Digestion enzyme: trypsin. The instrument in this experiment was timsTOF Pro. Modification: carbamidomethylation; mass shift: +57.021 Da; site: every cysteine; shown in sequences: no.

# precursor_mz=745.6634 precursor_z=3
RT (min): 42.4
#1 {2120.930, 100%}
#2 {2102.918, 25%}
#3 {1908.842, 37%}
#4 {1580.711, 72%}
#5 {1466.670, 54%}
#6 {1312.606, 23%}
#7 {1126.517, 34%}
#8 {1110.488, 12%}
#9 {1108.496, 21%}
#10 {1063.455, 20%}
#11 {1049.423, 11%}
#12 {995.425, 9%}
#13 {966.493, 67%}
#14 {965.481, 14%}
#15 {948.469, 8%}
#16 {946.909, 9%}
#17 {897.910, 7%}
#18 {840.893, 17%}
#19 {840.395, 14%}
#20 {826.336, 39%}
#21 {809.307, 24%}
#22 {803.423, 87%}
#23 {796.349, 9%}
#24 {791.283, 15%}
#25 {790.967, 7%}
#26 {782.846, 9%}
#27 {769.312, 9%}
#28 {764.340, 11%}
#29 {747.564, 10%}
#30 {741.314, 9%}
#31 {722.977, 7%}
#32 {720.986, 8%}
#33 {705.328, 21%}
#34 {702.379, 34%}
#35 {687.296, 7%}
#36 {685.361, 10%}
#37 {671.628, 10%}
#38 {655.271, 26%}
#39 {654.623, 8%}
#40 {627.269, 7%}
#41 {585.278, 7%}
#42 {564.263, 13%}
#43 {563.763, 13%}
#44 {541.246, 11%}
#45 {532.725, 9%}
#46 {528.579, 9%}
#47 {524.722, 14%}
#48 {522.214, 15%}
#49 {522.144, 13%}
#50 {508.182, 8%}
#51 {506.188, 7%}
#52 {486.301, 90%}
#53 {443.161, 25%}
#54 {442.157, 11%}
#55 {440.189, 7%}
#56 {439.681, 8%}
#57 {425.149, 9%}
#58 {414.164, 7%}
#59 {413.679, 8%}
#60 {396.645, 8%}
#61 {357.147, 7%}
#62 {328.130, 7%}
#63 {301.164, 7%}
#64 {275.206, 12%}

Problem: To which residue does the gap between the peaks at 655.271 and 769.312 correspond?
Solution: Gap 114.041: asparagine (N), residue mass 114.043.

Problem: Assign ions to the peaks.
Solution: 275.206 y2 +KK, 486.301 y4 +PN, 301.164 y5++ +D, 702.379 y6 +T, 803.423 y7 +T, 966.493 y8 +Y, 1126.517 y9 +C, 563.763 y9++, 1312.606 y10 +W, 705.328 y11++ +P, 1466.670 y12 +G, 1580.711 y13 +N, 840.395 y14++ +V, 897.910 y15++ +D, 1908.842 y16 +N, 2120.930 y18 +PD, 655.271 b6, 769.312 b7 +N, 826.336 b8 +G, 685.361 y6-NH3, 948.469 y8-H2O, 1108.496 y9-H2O, 2102.918 y18-H2O, 809.307 b8-NH3, 627.269 a6, 741.314 a7, 425.149 int CYT, 442.157 int PDND, 564.263 y9++ 13C, 840.893 y14++ 13C

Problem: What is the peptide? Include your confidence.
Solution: NPDNDVNGPWCYTTDPNKK
Match confidence: very high

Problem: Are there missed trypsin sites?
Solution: The count is 1, after K18.

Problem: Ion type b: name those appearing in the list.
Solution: b6, b7 and b8.